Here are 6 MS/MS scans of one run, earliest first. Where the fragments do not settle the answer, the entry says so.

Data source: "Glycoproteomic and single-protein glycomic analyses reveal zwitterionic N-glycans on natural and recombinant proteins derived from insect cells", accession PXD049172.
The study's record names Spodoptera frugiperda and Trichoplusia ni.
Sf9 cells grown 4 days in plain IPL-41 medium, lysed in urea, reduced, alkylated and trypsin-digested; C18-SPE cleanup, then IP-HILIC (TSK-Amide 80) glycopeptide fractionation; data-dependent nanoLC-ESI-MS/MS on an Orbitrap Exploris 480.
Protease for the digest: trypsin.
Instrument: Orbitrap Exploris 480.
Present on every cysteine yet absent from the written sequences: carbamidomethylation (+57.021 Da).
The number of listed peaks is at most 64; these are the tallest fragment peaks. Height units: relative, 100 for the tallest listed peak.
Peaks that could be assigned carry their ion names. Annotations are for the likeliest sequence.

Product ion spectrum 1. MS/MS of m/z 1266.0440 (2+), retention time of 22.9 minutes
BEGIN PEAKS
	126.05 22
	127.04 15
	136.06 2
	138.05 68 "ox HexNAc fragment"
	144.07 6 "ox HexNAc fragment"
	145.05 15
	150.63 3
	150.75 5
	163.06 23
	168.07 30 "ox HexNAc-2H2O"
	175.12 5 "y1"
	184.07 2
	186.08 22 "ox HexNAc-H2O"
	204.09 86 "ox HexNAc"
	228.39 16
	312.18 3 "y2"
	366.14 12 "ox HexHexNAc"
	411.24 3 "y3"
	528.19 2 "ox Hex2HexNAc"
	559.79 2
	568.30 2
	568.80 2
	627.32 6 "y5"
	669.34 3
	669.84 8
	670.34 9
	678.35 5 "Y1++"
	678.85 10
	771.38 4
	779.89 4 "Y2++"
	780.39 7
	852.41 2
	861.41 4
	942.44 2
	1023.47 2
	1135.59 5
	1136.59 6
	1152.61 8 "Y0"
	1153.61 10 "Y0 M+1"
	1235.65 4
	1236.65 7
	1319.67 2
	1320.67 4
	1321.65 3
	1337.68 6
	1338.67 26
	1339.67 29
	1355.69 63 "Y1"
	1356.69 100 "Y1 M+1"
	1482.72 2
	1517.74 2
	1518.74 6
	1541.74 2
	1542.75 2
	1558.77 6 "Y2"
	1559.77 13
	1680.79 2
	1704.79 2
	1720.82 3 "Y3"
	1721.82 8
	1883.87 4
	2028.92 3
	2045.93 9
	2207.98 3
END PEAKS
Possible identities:
1. QGINISEVHR carrying about 1378 Da of N-glycan of unsettled composition, very likely, 90%

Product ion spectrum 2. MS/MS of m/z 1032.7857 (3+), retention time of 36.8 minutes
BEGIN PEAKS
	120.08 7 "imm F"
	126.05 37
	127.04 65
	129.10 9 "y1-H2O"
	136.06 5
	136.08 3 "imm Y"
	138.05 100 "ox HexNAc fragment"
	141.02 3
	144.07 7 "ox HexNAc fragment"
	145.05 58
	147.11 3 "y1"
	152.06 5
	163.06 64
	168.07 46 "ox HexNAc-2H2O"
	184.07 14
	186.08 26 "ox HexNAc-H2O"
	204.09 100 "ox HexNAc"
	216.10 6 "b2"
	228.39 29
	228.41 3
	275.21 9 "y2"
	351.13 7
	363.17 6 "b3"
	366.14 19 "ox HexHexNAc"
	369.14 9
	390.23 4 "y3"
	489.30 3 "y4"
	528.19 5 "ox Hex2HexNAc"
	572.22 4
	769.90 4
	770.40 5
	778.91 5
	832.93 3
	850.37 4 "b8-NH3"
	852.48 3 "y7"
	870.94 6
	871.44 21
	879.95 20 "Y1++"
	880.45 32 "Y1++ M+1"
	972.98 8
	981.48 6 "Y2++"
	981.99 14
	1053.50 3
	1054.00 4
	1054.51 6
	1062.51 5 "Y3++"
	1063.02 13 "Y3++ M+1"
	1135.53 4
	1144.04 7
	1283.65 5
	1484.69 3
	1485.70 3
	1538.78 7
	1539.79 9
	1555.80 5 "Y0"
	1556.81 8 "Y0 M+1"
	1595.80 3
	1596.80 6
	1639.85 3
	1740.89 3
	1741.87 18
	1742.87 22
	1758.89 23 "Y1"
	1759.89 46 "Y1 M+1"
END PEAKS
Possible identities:
1. QSFIGGN[Glycan:HexNAc2Hex7]YSLVDKK, very likely, 90%
Calculated monoisotopic mass: 3095.3327 Da; Precursor mass error: +0.8 ppm; Matched intensity: 52%; Cleavages seen: 7 of 13; Source protein: Heparanase (LOC118262660, A0A2H1VBP0)

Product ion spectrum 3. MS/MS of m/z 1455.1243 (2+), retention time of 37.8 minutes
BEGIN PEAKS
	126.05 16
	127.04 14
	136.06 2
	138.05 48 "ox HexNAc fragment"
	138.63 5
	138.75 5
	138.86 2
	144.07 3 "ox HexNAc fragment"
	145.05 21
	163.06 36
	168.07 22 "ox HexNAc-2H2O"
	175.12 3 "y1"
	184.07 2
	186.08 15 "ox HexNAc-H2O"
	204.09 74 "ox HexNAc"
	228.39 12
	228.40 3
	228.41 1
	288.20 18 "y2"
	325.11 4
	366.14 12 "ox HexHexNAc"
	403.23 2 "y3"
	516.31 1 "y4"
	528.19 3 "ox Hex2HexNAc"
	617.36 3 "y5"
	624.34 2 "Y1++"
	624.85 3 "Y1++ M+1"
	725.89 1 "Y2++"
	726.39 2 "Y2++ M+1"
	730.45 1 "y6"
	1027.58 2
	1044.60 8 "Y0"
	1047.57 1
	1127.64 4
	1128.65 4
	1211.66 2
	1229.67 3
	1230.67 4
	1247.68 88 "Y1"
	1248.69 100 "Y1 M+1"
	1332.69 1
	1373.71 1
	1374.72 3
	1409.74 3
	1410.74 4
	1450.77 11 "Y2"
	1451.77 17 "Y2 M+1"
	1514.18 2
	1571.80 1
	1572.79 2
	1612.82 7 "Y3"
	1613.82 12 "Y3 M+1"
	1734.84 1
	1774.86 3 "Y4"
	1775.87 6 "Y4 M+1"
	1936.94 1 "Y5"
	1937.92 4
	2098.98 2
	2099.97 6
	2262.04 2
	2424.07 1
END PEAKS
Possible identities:
1. VTN[Glycan:HexNAc2Hex9]LTLDLR, very likely, 90%
Calculated monoisotopic mass: 2908.2317 Da; Precursor mass error: +0.8 ppm; Matched intensity: 73%; Cleavages seen: 6 of 8

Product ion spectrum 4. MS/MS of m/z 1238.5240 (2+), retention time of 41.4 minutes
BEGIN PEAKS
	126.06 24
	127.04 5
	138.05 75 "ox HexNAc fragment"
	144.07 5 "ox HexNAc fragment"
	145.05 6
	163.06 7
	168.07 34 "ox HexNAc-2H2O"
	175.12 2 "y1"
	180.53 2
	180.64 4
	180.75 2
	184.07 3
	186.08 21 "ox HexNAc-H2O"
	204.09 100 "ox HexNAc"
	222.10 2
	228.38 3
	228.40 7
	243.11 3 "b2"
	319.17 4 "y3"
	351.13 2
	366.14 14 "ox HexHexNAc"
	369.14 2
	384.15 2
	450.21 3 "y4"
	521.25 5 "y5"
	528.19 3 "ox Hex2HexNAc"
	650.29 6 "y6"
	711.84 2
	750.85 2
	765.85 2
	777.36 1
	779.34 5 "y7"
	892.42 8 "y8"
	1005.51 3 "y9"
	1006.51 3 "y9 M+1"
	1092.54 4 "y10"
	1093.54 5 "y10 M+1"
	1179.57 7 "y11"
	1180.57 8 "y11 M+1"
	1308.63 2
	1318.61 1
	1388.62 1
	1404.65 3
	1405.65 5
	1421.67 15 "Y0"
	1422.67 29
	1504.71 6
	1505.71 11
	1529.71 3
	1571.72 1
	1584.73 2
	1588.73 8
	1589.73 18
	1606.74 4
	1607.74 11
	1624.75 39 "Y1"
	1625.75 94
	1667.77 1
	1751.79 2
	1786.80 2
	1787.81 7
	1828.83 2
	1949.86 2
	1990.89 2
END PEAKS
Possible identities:
1. N[Glycan:HexNAc2Hex4]QSSILEEAMGSR, very likely, 90%
Calculated monoisotopic mass: 2475.0317 Da; Precursor mass error: +0.7 ppm; Matched intensity: 56%; Cleavages seen: 10 of 12

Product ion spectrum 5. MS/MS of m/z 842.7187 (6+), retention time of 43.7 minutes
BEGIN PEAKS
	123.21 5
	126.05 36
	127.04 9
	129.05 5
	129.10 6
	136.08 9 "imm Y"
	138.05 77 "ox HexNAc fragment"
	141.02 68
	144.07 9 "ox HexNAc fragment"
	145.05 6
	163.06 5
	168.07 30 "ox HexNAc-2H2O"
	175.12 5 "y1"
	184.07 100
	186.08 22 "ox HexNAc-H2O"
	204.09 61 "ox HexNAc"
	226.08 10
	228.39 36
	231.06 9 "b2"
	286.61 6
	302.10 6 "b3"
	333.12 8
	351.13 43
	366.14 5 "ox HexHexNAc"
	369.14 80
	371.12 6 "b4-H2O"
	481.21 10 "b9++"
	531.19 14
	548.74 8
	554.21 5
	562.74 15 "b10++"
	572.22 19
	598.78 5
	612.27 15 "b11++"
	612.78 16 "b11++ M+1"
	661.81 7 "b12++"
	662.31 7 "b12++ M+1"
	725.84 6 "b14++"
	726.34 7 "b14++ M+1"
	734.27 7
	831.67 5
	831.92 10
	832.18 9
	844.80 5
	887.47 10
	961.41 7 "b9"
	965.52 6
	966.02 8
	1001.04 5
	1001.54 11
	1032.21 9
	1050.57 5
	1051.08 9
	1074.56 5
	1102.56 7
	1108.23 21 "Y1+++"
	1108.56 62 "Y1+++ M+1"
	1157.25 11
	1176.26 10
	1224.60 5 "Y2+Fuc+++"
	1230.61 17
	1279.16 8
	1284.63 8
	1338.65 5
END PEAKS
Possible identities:
1. DDASIQHGHYVVAGVPARN[Glycan:HexNAc4Hex6Fuc1]SSTNTLLAVAR via the M+1 peak, very likely, 90%
Calculated monoisotopic mass: 5049.2832 Da; Matched intensity: 39%; Cleavages seen: 8 of 29

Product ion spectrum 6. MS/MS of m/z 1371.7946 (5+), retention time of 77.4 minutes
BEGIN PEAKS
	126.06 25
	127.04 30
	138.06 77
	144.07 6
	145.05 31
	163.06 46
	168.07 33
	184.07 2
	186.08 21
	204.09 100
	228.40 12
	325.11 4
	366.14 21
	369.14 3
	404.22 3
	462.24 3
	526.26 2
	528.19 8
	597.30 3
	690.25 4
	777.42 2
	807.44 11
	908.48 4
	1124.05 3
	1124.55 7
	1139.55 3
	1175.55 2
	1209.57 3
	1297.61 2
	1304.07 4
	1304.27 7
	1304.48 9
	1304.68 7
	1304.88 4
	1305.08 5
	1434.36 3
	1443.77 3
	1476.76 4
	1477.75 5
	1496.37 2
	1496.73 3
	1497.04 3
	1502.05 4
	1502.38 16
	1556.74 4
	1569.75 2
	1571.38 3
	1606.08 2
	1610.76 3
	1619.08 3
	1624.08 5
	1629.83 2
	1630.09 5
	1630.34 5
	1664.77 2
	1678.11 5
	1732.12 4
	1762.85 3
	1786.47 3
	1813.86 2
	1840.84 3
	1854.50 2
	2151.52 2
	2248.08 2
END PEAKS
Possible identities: not identified